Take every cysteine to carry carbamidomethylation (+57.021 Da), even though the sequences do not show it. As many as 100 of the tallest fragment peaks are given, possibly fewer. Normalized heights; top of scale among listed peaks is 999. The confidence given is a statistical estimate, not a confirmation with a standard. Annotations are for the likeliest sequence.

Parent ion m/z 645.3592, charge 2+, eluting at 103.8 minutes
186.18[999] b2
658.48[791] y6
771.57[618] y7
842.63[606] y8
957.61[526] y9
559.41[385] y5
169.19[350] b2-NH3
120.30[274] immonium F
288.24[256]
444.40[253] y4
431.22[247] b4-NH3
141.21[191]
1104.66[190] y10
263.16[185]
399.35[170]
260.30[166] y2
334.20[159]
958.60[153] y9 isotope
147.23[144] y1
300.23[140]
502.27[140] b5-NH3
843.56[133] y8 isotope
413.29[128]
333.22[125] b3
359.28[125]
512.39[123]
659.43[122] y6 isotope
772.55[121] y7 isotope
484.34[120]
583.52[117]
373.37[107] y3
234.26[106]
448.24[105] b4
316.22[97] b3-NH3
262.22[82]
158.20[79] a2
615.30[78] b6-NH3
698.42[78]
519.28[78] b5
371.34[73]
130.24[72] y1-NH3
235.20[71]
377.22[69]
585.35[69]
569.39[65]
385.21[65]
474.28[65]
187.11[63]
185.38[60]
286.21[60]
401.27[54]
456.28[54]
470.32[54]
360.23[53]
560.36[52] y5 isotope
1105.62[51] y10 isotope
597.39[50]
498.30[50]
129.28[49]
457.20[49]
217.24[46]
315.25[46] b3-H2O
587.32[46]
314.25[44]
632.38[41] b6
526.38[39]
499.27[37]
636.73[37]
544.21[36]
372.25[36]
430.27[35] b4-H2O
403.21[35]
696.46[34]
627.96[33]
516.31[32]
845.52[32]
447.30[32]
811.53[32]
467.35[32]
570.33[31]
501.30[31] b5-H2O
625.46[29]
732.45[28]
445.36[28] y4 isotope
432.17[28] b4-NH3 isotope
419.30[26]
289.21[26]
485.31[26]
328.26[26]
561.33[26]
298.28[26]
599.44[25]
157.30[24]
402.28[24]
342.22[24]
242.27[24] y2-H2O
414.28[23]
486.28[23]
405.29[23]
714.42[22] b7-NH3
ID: ANFDALVDALIK [99%]
Calculated mass: 1288.7027 Da | Protein match: Large ribosomal subunit protein uL1 (rplA, A0ABU5LRZ9) | Order not fixed by the main ion series: A1-N2

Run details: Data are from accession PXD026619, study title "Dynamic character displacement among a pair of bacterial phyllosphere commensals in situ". The study's record names Rhizobium sp. Leaf68 and Sphingomonas sp. Leaf257. Two leaf commensal bacteria, Sphingomonas Leaf257 and Rhizobium Leaf68, were recovered from Arabidopsis phyllosphere after mono- or co-colonization and their proteomes compared. Growth on agar served as a reference to in planta conditions. The aim was to test whether co-occurrence shifts proteome allocation. Proteins were subjected to digestion with trypsin. Mass spectrometer: Orbitrap Fusion. Fragmentation method: HCD. Fragments were measured at unit resolution, so match them within 0.5 m/z.